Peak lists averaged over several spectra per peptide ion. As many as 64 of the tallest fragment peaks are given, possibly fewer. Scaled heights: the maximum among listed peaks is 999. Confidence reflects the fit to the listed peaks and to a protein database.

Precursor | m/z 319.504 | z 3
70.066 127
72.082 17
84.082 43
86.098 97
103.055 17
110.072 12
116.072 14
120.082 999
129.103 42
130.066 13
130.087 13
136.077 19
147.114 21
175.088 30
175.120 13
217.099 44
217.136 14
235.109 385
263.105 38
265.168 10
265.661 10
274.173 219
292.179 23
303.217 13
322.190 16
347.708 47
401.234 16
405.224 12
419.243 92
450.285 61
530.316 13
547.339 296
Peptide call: FDFPFRK (very high)
Mods: none
Molecular formula: C48H65N11O10
Calculated monoisotopic mass: 955.4916 Da
Bonds covered: 6 of 6
Protein match: Large ribosomal subunit protein uL5 (rplE, P62399)
Position in protein: 173-179
Organism: Escherichia coli
Explained peaks: immonium P (70.066), immonium K-NH3 (84.082), immonium F (120.082), y_1-H2O (129.103), y_1-NH3 (130.087), y_1 (147.114), y_3-NH3 2+ (217.136), a_2 (235.109), b_2 (263.105), y_4-NH3 2+ (265.661), y_4 2+ (274.173), y_2 (303.217), y_5 2+ (347.708), internal PFR (401.234), y_6 2+ (405.224), y_3 (450.285), y_4-NH3 (530.316), y_4 (547.339)

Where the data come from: Origin (species): Escherichia coli. For these spectra the fragmentation method was HCD.